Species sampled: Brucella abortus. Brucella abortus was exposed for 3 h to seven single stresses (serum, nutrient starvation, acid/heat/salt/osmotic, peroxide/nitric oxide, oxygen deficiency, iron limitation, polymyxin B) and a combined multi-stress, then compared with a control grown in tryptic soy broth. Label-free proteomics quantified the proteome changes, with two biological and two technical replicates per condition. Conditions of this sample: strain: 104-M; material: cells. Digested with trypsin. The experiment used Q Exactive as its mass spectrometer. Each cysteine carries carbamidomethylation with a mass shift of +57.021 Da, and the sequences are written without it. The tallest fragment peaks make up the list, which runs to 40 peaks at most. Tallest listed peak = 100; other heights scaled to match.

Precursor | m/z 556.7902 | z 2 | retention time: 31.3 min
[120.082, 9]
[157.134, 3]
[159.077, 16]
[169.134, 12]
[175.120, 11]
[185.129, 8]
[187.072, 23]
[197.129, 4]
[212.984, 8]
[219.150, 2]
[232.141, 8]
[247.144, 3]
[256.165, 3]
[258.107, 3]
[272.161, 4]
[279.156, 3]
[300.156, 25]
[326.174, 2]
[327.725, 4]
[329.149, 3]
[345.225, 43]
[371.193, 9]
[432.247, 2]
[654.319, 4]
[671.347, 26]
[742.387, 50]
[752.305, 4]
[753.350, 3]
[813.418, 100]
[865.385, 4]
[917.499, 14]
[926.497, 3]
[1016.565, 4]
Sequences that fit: {"DAIAANPDIGR": "very strong"}
Mods: none
Explained intensity: 81%
Neutral mass: 1111.566 Da
Ions assigned:
int(AI-CO) 157.13
a2 159.08
y1 175.12
int(AI) 185.13
b2 187.07
y2 232.14
int(AIA) 256.17
a3 272.16
y5^2 279.16
b3 300.16
int(PDI) 326.17
y3 345.23
b4 371.19
y6-NH3 654.32
y6 671.35
y7 742.39
y8 813.42
y9 926.50